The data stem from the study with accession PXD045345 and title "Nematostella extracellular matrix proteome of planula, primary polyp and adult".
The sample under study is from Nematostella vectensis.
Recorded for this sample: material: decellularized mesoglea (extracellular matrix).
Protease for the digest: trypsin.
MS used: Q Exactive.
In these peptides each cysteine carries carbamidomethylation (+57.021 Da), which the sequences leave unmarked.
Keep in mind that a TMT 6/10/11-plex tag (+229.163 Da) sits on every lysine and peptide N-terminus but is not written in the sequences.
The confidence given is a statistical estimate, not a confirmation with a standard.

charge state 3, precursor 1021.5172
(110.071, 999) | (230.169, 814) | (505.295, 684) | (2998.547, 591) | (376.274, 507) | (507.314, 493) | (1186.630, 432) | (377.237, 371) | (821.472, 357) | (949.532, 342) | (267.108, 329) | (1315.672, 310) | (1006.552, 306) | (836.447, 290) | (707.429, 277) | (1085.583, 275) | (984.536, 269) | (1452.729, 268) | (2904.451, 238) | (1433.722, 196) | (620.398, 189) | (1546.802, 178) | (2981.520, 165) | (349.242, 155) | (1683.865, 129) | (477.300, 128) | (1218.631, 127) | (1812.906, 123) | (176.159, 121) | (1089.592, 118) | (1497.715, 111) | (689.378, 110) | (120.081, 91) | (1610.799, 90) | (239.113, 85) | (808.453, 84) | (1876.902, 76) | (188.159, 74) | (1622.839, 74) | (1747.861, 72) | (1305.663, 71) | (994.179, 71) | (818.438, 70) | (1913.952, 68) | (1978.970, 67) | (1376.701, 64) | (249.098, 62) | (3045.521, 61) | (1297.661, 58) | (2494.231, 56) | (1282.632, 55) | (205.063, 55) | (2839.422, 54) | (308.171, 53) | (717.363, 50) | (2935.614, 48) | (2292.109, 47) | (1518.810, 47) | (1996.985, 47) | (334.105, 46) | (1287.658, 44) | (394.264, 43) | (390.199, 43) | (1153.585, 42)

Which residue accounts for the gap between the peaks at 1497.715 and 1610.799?
The two peaks differ by 113.084; this matches leucine or isoleucine (L/I), residue mass 113.084.

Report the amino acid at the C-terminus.
K, that is, lysine.

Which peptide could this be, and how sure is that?
- FQPSFLGM(ox)ESAGIHETTYNSIMK, probability 99%

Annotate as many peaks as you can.
110.071: H immonium | 120.081: F immonium | 205.063: int GM(ox) | 230.169: whole tag | 239.113: int HE-CO | 249.098: int HE-H2O | 267.108: int HE | 308.171: int GIH | 334.105: int GM(ox)E | 349.242: a1 | 376.274: y1 | 377.237: b1 | 477.300: a2 | 505.295: b2 | 507.314: y2 | 620.398: y3 | 689.378: b4 | 707.429: y4 | 808.453: a5 | 818.438: b5-H2O | 821.472: y5 | 836.447: b5 | 949.532: b6 | 984.536: y6 | 1006.552: b7 | 1085.583: y7 | 1089.592: b8-CH4SO | 1153.585: b8 | 1186.630: y8 | 1218.631: b9-CH4SO | 1282.632: b9 | 1297.661: y9-H2O | 1305.663: b10-CH4SO | 1315.672: y9 | 1376.701: b11-CH4SO | 1433.722: b12-CH4SO | 1452.729: y10 | 1497.715: b12 | 1546.802: b13-CH4SO | 1610.799: b13 | 1622.839: y12 | 1683.865: b14-CH4SO | 1747.861: b14 | 1812.906: b15-CH4SO | 1876.902: b15 | 1913.952: b16-CH4SO | 2292.109: b19-CH4SO | 2494.231: y21-CH4SO

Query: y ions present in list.
y1, y2, y3, y4, y5, y6, y7, y8, y9, y10 and y12.

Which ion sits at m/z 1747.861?
The peak at m/z 1747.861 is b14: the first 14 residues (FQPSFLGMESAGIH), charge 1+.